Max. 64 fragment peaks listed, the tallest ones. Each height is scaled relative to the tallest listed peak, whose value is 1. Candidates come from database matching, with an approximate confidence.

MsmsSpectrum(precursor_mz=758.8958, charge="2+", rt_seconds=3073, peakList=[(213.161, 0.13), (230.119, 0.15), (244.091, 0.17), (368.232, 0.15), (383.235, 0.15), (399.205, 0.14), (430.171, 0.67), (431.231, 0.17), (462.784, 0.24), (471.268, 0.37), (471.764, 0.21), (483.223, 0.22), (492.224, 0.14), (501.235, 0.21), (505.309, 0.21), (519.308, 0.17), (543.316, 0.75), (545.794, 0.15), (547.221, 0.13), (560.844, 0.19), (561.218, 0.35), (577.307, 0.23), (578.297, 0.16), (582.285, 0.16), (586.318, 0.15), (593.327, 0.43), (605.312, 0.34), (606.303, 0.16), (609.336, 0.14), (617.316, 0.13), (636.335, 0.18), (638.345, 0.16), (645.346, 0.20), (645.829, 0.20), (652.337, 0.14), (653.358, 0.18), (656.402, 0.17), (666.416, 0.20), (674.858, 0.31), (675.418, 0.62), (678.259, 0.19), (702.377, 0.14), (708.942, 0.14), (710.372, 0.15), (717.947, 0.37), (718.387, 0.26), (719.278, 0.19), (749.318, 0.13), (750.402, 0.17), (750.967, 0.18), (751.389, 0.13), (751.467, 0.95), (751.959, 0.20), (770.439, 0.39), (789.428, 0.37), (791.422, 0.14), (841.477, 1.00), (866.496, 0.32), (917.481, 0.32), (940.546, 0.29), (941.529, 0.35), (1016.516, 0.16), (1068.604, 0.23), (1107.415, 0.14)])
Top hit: GTVNEVQALLMDAR
Posterior probability: 90%
Formula: C63H109N19O22S | Precursor mass error: +3.6 ppm | Matched intensity: 12% | Bonds covered: 6 of 13 | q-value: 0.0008
Assigned peaks: {"b5-H2O": 483.223, "y4": 492.224, "b5": 501.235, "b6-H2O": 582.285, "y5": 605.312, "y6": 718.387, "y7": 789.428, "y8": 917.481}
Likely co-fragmented peptide: NEWMGTSWDVQVANLPEAVK, 3+, precursor 758.70. Ions: b2 244.091, b3 430.171, y5 543.316, y6 656.402, b6 719.278, y7 770.439, y8 841.477, y9 940.546, y10 1068.604, b9 1107.415

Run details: organism=Phocaeicola dorei CL02T00C15. Proteins were subjected to digestion with trypsin. The spectra were recorded on timsTOF Pro.